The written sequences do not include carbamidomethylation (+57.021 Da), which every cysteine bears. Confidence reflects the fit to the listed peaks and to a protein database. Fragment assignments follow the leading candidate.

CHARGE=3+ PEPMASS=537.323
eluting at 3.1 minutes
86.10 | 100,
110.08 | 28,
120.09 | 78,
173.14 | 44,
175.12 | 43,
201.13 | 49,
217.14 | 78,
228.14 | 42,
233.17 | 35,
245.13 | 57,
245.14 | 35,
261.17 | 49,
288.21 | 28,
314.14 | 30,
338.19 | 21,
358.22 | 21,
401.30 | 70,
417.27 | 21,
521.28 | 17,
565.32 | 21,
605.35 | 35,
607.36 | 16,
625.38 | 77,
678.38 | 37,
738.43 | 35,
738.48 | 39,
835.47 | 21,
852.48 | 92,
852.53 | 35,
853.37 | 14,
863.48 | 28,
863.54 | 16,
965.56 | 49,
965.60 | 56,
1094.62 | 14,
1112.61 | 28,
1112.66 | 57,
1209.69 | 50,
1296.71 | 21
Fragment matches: 625.38 y5; 965.60 y8 +LNL; 1112.66 y9 +F; 1209.69 y10 +P; 605.35 y10^2+; 261.17 y4-NH3^2+; 607.36 y5-H2O; 835.47 y7-NH3
Rank 1: LSLSPFLNLSHLIR
Certainty: fairly high, 90%
Modified residues: none
Formula: C75H124N20O19
Calculated monoisotopic mass: 1608.9352 Da
Bonds covered: 4 of 13
Residues the ladder does not order: L1-S4, L7-L9, S10-R14

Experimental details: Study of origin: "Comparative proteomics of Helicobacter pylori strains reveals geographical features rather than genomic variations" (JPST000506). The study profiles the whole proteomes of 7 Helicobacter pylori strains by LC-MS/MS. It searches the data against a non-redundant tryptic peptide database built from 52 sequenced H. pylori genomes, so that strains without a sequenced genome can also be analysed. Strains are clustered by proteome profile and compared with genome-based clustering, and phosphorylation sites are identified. Sample details: organism: Helicobacter pylori. Peptides were generated by digestion with trypsin.